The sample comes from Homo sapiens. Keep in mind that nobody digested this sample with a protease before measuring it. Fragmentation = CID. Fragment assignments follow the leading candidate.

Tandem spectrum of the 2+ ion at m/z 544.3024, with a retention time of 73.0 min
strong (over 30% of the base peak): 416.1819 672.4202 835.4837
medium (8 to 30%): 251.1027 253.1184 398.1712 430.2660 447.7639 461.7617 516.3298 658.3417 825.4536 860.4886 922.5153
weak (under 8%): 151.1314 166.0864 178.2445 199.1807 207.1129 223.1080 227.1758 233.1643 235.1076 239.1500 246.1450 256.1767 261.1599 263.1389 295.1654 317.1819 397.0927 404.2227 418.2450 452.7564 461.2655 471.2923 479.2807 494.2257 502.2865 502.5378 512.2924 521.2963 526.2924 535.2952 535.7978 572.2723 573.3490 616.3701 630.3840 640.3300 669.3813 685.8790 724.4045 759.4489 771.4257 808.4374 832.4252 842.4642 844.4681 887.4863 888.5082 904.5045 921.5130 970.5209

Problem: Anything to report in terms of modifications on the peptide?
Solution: None to report.

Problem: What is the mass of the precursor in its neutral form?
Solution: Mass (neutral) 1086.590 Da, computed as (m/z − 1.00728) × 2.

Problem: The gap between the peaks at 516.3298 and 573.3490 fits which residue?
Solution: That is a gap of 57.0192, so it matches glycine (G) (residue mass 57.0215).

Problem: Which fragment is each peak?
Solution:
166.0864 y1
223.1080 YS-CO internal
233.1643 FL-CO internal
235.1076 y2-H2O
239.1500 b2-NH3
251.1027 YS internal
253.1184 y2
256.1767 b2
261.1599 FL internal
263.1389 VY internal
398.1712 y3-H2O
416.1819 y3
418.2450 b7++
452.7564 b8-H2O++
461.7617 b8++
516.3298 b4
535.2952 precursor-H2O++
535.7978 precursor-H2O++ M+1
572.2723 y5
573.3490 b5
672.4202 b6
832.4252 y7
835.4837 b7
904.5045 b8-H2O
922.5153 b8
970.5209 y8-H2O

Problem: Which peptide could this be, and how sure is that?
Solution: VRFLGVYSF
Reliability: 99%

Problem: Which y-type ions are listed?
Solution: y1, y2, y3, y5 and y7.

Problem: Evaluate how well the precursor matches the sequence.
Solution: Using the theoretical m/z of 544.3004, one obtains an error of +3.7 ppm.